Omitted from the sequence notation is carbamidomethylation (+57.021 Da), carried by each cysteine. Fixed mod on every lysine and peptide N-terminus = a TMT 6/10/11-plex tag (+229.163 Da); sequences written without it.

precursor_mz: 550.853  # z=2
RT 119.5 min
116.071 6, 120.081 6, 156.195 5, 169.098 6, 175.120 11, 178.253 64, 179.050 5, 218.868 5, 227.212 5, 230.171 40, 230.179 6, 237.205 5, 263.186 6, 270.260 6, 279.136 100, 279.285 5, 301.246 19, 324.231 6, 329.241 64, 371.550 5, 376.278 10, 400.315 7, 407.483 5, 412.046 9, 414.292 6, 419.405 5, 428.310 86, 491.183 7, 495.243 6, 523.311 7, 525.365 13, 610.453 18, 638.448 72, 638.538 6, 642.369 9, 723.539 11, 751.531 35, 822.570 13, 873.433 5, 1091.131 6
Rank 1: VVPILAPY [almost certain]
Monoisotopic mass: 1099.6844 Da
Intensity explained: 69%
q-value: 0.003
From protein: Phospho-2-dehydro-3-deoxyheptonate aldolase (Dhaf_3394, B8FPI0)
Residues: 62-69
Measured neutral mass: 1099.691 Da
Order taken from the database: P7-Y8
Peak identities: {"169.098": "AP internal", "230.171": "tag ion", "279.136": "y2", "301.246": "a1", "324.231": "PIL internal", "329.241": "b1", "400.315": "a2", "428.310": "b2", "525.365": "b3", "610.453": "a4", "638.448": "b4", "723.539": "a5", "751.531": "b5", "822.570": "b6"}

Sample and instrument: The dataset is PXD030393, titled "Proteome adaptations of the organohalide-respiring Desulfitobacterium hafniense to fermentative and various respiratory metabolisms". Taxon: Desulfitobacterium hafniense DCB-2. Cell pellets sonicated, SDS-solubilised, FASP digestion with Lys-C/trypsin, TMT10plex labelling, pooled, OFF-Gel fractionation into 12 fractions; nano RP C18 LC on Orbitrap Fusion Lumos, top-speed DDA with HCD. Recorded for this sample: strain: DCB-2; material: cells; extract: OFF-Gel peptide fraction; fraction: 07. Enzyme: trypsin. Recorded with HCD fragmentation (instrument: Orbitrap Fusion Lumos).